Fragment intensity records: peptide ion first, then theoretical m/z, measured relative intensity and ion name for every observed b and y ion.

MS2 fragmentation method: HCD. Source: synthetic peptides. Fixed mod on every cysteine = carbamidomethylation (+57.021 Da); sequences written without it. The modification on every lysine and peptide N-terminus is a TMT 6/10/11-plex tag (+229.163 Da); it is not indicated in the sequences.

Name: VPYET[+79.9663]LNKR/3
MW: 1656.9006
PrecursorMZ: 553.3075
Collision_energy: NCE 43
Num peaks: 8
175.119 47 y1
266.692 3 y2(2+)
323.714 7 y3(2+)
329.239 100 b1
380.256 22 y4(2+)
426.291 7 b2
589.355 23 b3
718.397 12 b4

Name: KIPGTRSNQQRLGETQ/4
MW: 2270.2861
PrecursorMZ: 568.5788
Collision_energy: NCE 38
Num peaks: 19
147.076 93 y1
248.124 31 y2
294.218 78 b1(2+)
350.760 93 b2(2+)
371.250 22 b6(3+)
427.797 10 b4(2+)
438.275 6 b8(3+)
478.321 8 b5(2+)
480.961 14 b9(3+)
523.647 12 b10(3+)
575.681 9 b11(3+)
587.428 10 b1
675.397 24 b14(3+)
709.080 23 b15(3+)
786.398 100 y14(2+)
831.432 8 y7
842.940 11 y15(2+)
959.490 6 y8
1160.565 10 y10

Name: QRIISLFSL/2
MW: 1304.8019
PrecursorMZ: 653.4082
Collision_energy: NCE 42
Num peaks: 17
132.102 38 y1
219.134 68 y2
358.229 12 b1
366.202 4 y3
370.753 18 b4(2+)
414.269 100 b5(2+)
470.811 65 b6(2+)
514.330 16 b2
544.345 35 b7(2+)
587.861 16 b8(2+)
627.414 7 b3
740.498 7 b4
792.487 24 y7
827.530 34 b5
940.614 29 b6
948.588 3 y8
1087.682 7 b7

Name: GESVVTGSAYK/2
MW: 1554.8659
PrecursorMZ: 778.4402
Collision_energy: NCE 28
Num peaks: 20
287.192 19 b1
376.276 69 y1
416.234 53 b2
503.266 79 b3
539.339 44 y2
602.335 100 b4
610.376 27 y3
697.408 20 y4
701.403 70 b5
754.430 53 y5
802.451 32 b6
855.477 77 y6
859.472 18 b7
946.504 31 b8
954.546 50 y7
1017.541 32 b9
1053.614 14 y8
1140.646 20 y9
1180.605 16 b10
1269.689 5 y10